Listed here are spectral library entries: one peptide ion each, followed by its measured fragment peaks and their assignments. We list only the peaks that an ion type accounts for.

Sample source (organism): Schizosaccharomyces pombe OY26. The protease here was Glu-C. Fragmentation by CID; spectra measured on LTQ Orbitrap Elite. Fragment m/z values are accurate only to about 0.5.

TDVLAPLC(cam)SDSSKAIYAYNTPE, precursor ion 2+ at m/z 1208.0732
482.27 105 b5-H2O
500.24 242 b5
623.21 114 y5
694.33 182 y6
839.39 157 y7-H2O
857.34 291 y7
858.33 115 y7 M+1
958.48 157 y17²⁺
994.30 169 y18²⁺
1041.44 104 y9
1445.74 239 b14
1458.86 136 y13
1558.84 999 b15
1559.84 977 b15 M+1
1705.81 131 y15
1706.83 102 y15 M+1
1721.94 523 b16
1722.96 432 b16 M+1
1793.03 549 b17
1794.02 637 b17 M+1
1916.01 657 y17
1916.98 525 y17 M+1
1956.04 454 b18
1957.05 559 b18 M+1
1987.01 107 y18
Chance of being right: 99%